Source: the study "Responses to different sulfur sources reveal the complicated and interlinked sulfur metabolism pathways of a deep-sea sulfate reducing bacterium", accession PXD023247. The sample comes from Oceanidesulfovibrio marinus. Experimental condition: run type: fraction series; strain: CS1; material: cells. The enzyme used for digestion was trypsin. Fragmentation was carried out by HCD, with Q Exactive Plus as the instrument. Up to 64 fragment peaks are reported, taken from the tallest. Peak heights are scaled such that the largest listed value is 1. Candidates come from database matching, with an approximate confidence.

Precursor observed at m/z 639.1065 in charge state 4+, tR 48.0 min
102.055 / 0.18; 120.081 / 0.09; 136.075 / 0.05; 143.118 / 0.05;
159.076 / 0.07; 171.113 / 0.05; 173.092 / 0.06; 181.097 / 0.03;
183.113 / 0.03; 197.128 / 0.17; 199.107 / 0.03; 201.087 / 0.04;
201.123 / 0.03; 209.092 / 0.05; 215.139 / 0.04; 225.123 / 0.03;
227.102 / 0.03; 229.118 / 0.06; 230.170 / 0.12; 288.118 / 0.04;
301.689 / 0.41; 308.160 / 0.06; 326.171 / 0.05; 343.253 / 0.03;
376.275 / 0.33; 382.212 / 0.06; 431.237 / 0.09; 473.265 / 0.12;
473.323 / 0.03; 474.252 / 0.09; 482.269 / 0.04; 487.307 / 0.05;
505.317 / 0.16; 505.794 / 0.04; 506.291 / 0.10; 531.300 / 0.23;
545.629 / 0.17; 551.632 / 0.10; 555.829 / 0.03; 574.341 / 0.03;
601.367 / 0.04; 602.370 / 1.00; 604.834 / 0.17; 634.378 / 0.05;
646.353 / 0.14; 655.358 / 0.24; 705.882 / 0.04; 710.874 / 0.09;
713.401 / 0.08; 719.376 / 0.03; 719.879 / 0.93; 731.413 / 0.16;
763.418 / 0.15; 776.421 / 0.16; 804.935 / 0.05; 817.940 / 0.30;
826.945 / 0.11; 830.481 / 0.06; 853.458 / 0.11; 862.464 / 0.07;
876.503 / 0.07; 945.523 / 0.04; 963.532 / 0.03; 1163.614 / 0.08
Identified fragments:
mz,ion
102.055,Imm-E
120.081,Imm-F
143.118,int(AV-CO)
171.113,int(AV)
173.092,int(TA)
197.128,int(TL-H2O)
199.107,int(EP-CO)
201.123,int(VE-CO)
209.092,int(EP-H2O)
215.139,int(TL)
227.102,int(EP)
229.118,int(VE)
230.170,whole tag
301.689,y3++
308.160,int(VEP-H2O)
326.171,int(VEP)
376.275,y1
487.307,y2-H2O
505.317,y2
531.300,b7++
602.370,y3
604.834,b8++
646.353,b9-H2O++
655.358,b9++
710.874,b10-H2O++
713.401,y4-H2O
719.879,b10++
731.413,y4
776.421,b11++
817.940,b12-H2O++
826.945,b12++
830.481,y5
853.458,b13-H2O++
862.464,b13++
Likeliest peptide: [+229.1629]-RFQTLADFTEITAVEPEK[+229.1629] [99%]
PTMs: a TMT 6/10/11-plex tag on the N-terminus and a TMT 6/10/11-plex tag on K18
Molecular formula: C110[13C]8H187N25[15N]2O35
Calculated mass: 2552.3892 Da
Precursor mass error: +3.0 ppm
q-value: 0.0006
Organism: Oceanidesulfovibrio marinus